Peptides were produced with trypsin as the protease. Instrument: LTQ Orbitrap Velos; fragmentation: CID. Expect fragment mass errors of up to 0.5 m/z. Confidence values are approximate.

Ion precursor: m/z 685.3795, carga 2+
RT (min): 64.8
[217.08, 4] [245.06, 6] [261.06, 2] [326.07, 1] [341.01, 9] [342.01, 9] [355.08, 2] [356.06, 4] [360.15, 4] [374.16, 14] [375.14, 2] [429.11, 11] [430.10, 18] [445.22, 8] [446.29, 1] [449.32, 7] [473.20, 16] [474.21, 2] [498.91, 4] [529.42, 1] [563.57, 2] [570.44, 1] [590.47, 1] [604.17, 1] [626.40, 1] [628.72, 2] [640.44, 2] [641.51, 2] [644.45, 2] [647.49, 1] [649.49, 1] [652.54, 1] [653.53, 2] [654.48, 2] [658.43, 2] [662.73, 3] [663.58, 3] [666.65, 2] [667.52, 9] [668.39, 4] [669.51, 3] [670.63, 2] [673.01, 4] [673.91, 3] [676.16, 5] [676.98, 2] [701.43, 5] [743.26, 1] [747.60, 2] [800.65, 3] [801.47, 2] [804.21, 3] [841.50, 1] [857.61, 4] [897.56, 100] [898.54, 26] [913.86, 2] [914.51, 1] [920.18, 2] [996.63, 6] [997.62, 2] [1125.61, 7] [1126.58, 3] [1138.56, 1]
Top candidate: IMEVPVGDALLGR
Certainty: 50%
Other possibilities: IMEVPVGDALIGR - 50%
Observed mass: 1368.744 Da
Fragment annotation (top candidate): 897.56 = y9; 898.54 = y9 isotope; 473.20 = b4; 374.16 = b3; 445.22 = a4; 1125.61 = y11; 449.32 = y9++; 245.06 = b2; 996.63 = y10; 701.43 = y7; 498.91 = y10++; 217.08 = a2; 356.06 = b3-H2O; 1126.58 = y11 isotope; 997.62 = y10 isotope; 375.14 = b3 isotope; 474.21 = b4 isotope